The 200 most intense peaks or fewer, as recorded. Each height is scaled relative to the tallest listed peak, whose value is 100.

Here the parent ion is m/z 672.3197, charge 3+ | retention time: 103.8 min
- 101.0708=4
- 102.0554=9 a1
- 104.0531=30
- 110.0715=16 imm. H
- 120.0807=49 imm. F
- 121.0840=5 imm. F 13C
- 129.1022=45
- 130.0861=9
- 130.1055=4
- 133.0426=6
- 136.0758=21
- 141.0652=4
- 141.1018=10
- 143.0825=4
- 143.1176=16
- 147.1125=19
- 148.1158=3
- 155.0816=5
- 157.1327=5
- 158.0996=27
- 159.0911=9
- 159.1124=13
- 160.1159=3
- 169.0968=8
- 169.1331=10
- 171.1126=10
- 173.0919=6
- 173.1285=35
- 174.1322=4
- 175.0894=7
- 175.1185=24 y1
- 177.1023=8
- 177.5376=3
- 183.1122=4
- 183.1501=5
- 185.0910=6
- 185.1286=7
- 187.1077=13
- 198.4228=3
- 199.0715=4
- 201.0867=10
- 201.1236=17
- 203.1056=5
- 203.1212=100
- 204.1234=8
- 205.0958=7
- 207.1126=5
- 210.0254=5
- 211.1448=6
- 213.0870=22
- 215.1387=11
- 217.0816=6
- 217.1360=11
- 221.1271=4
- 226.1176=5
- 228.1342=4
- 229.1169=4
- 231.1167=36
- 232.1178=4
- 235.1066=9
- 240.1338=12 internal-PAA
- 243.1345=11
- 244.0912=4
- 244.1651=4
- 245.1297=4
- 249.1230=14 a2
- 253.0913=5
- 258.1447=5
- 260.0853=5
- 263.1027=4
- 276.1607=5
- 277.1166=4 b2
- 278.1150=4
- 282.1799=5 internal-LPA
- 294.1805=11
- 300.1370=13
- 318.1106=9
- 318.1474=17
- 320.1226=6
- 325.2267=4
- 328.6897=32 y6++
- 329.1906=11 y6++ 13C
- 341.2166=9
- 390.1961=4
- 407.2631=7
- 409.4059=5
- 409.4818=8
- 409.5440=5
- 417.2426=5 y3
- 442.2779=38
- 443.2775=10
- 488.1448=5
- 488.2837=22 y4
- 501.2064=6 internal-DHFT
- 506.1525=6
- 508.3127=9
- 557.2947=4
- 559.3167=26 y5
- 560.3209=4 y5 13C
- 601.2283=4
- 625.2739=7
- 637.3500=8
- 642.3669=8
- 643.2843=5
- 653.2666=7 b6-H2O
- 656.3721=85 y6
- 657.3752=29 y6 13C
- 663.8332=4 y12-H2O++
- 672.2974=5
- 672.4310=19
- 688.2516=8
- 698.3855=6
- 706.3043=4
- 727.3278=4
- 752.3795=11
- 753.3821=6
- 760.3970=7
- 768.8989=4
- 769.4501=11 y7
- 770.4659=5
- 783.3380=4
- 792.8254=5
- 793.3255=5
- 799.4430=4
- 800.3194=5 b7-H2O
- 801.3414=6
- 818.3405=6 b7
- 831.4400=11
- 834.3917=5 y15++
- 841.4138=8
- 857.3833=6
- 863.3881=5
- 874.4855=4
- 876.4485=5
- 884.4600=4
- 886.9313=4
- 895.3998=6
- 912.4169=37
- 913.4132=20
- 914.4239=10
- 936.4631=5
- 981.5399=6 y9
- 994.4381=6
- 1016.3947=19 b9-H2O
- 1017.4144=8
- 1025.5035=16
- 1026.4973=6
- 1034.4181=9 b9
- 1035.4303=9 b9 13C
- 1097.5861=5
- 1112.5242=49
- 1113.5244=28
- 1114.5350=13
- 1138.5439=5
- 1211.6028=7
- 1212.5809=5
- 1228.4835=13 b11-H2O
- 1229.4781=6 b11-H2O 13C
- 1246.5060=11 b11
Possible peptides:
1. EFAADHFTDPDLPAAIER	0.90
Mass error: -2.9 ppm
Intensity explained: 27%
Backbone bonds with an ion: 10 of 17
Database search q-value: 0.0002
Residues whose order the peaks leave open: E1-F2, A4-F7, T8-D9, P10-D11, I16-E17

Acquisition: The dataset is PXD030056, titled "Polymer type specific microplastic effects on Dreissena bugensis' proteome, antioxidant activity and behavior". Taxon: Dreissena rostriformis bugensis. Conditions of this sample: material: digestive gland. Enzymatic digestion was performed using trypsin. MS used: Q Exactive HF-X.